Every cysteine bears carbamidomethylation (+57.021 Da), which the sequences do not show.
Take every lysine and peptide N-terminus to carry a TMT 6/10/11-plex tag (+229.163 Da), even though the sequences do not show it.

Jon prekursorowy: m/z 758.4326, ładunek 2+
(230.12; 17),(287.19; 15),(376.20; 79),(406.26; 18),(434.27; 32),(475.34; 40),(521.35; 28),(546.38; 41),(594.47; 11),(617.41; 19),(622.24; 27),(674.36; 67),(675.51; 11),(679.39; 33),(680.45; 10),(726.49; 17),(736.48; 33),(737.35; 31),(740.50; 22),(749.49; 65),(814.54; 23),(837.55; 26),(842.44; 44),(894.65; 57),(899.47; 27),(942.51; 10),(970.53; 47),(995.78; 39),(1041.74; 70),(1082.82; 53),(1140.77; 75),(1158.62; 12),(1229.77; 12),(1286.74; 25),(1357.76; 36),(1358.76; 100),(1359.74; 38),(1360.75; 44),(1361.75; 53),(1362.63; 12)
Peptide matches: {"GFSTGYGAAVK": "very high"}
Precursor error: +0.5 ppm | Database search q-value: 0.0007 | Source protein: All-trans-retinol dehydrogenase [NAD(+)] ADH7 (ADH7, P40394) | Protein's organism: Homo sapiens | Observed mass: 1514.851 Da | Peptide ends: one end was not made by the enzyme | Order taken from the database: none
Labelled peaks:
* 287.19 = b1
* 376.20 = y1
* 406.26 = a2
* 434.27 = b2
* 475.34 = y2
* 521.35 = b3
* 546.38 = y3
* 594.47 = a4
* 617.41 = y4
* 622.24 = b4
* 674.36 = y5
* 675.51 = y5 isotope
* 679.39 = b5
* 680.45 = b5 isotope
* 749.49 = prec-H2O++
* 814.54 = a6
* 837.55 = y6
* 842.44 = b6
* 894.65 = y7
* 899.47 = b7
* 942.51 = a8
* 970.53 = b8
* 995.78 = y8
* 1082.82 = y9
* 1229.77 = y10

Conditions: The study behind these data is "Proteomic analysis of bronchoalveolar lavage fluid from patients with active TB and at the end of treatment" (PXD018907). In terms of species, the sample is from Homo sapiens. Sample details: material: bronchoalveolar lavage fluid supernatant; mixed groups: active TB pretreatment and end of treatment in one TMT set; extract: albumin and IgG depleted, C18 StageTip fractionated peptides; fraction: fraction 7. Digestion of the proteins employed trypsin. Instrument used: Orbitrap Fusion Lumos. Fragmentation used: CID. Fragment masses are of low resolution, good to about 0.5 m/z.